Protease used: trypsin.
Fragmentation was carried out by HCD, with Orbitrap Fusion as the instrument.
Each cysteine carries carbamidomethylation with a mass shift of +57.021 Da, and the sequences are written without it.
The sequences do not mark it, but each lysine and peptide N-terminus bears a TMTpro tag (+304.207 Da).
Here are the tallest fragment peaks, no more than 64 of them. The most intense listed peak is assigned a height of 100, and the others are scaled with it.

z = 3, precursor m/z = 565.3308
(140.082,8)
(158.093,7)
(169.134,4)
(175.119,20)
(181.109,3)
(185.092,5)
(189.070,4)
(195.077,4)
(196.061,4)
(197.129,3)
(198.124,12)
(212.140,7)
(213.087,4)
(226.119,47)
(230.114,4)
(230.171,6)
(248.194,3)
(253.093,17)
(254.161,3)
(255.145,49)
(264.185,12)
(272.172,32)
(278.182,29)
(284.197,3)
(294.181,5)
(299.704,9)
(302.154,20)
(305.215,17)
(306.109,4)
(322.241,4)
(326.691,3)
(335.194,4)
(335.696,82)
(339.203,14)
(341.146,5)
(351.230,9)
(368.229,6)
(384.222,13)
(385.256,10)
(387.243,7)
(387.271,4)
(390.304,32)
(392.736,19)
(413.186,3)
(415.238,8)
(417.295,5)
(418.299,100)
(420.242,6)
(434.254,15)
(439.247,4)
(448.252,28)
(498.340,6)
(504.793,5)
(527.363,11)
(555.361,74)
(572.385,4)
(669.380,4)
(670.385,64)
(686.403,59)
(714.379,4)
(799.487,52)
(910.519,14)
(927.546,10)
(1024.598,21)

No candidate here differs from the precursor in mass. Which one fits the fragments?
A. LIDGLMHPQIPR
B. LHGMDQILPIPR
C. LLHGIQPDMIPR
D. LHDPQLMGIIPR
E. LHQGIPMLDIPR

D
Looking at matched b and y ions, we get 4 for A, 6 for B, 4 for C, 16 for D and 6 for E.

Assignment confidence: firm, 99%
What each peak is:
- 158.093: y1-NH3
- 175.119: y1
- 185.092: internal-DP-CO
- 189.070: internal-MG
- 198.124: internal-PQ-CO
- 213.087: internal-DP
- 226.119: internal-PQ
- 253.093: internal-HD
- 254.161: y2-H2O
- 255.145: y2-NH3
- 272.172: y2
- 278.182: b2²⁺
- 284.197: internal-GII
- 302.154: internal-LMG
- 305.215: cleaved tag
- 326.691: b3-H2O²⁺
- 335.194: y6-NH3²⁺
- 335.696: b3²⁺
- 339.203: internal-PQL
- 341.146: internal-DPQ
- 368.229: y3-NH3
- 384.222: b4²⁺
- 385.256: y3
- 390.304: a1
- 415.238: internal-LMGI
- 418.299: b1
- 439.247: b5-H2O²⁺
- 448.252: b5²⁺
- 498.340: y4
- 504.793: b6²⁺
- 527.363: a2
- 555.361: b2
- 669.380: y6-NH3
- 670.385: b3
- 686.403: y6
- 799.487: y7
- 910.519: y8-NH3
- 927.546: y8
- 1024.598: y9